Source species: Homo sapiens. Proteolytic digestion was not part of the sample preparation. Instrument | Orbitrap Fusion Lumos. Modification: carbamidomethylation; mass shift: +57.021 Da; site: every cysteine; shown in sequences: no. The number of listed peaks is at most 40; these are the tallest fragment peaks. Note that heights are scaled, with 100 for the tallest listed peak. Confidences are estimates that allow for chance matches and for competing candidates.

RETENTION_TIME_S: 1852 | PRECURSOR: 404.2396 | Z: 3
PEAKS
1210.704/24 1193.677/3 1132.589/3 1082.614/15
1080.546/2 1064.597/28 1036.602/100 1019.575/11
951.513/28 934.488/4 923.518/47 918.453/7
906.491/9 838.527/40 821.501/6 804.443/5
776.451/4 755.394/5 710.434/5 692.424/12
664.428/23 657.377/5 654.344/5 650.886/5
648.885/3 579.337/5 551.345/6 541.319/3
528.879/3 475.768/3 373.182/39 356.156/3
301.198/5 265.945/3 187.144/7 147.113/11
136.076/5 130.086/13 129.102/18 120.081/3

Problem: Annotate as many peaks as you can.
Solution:
mz,ion
120.081,Imm-F
129.102,y1-H2O+
130.086,y1-NH3+
147.113,y1+
356.156,b3-NH3+
373.182,b3+
579.337,internal KRFF
657.377,b5+
710.434,y5+
776.451,a6+
804.443,b6+
821.501,y6-NH3+
838.527,y6+
923.518,a7+
934.488,b7-NH3+
951.513,b7+
1036.602,a8+
1064.597,b8+
1210.704,prec+

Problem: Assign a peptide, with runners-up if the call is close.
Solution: RTDKRFFLK
How sure: firm, 99%

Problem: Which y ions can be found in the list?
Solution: y1, y5 and y6.

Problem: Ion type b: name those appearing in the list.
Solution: b3, b5, b6, b7 and b8.